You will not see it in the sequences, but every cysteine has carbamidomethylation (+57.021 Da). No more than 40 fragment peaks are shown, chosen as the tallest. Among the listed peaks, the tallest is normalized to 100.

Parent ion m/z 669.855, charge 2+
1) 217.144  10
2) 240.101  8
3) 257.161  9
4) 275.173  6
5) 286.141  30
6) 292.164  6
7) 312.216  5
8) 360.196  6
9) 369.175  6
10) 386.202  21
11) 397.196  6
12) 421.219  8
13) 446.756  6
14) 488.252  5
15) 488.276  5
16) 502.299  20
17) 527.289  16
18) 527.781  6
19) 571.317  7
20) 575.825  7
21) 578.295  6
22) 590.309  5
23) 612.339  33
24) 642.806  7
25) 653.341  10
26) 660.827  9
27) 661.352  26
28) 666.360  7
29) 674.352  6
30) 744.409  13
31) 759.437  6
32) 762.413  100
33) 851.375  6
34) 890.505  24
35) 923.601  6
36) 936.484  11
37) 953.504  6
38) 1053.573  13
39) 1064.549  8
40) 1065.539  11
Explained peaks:
  762.413 y6
  612.339 y10^2
  286.141 b3
  661.352 precursor-NH3^2
  890.505 y7
  386.202 y3-NH3
  502.299 y4
  527.289 y8^2
  1053.573 y8
  936.484 b8
  257.161 y2-H2O
  1064.549 b9
  292.164 int(YK)
  275.173 y2
  674.352 b6
  488.252 int(PYVQ)
Best candidate: DGLYKPYVQQK
Est. probability: 99%
Chemical formula: C62H95N15O18; Monoisotopic mass: 1337.6980 Da; Matched intensity: 66%; Cleavages seen: 8 of 10; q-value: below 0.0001

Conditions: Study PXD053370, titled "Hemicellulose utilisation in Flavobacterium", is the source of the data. Sample source (organism): Flavobacterium sp. F52. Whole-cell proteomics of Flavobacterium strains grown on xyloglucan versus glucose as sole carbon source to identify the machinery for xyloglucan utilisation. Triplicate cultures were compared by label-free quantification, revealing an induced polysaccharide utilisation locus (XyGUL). Proteolysis was carried out with trypsin. MS/MS acquired on Orbitrap Fusion.